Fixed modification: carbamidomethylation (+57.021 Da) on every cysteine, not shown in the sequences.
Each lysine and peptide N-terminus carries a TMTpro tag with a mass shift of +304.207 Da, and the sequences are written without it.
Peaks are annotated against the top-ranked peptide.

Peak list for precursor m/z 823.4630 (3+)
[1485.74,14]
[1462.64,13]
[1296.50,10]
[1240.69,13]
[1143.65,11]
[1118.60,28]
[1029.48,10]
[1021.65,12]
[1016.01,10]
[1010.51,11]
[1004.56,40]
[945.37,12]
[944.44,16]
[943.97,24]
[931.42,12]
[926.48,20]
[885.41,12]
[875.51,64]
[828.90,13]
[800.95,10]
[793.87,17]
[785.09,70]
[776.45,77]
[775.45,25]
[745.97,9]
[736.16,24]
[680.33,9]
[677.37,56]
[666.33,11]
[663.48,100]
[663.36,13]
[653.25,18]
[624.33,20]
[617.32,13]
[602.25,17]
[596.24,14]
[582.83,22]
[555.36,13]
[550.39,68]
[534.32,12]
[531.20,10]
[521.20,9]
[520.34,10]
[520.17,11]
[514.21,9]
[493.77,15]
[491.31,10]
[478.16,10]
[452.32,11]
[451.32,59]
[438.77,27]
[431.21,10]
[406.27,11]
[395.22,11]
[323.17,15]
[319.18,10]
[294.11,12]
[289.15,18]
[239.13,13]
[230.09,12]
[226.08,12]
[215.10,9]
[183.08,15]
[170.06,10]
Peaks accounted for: y1 = 451.32; y2 = 550.39; y3 = 663.48; y7 = 1021.65; b4 = 677.37; b5 = 776.45; b6 = 875.51; b7 = 1004.56; b8 = 1118.60
Candidates, best first: {"ASVDVVENEEASASIIVK": 0.99}
Modified residues: only the fixed ones; Formula: C95[13C]14H184N22[15N]4O37; Theoretical neutral mass: 2467.3667 Da; Matched intensity: 39%; Backbone bonds with an ion: 9 of 17; Protein: Dihydropteridine reductase (QDPR, P09417); Location: 38-55; Species: Homo sapiens; Observed mass: 2467.367 Da

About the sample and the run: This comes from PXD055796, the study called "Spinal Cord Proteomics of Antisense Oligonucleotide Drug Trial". Organism: Homo sapiens. Recorded for this sample: run type: fraction series; material: spinal cord tissue; extract: high-pH reversed-phase peptide fraction; fraction: 62. Digestion enzyme: trypsin. Fragmentation by HCD; spectra measured on Orbitrap Astral.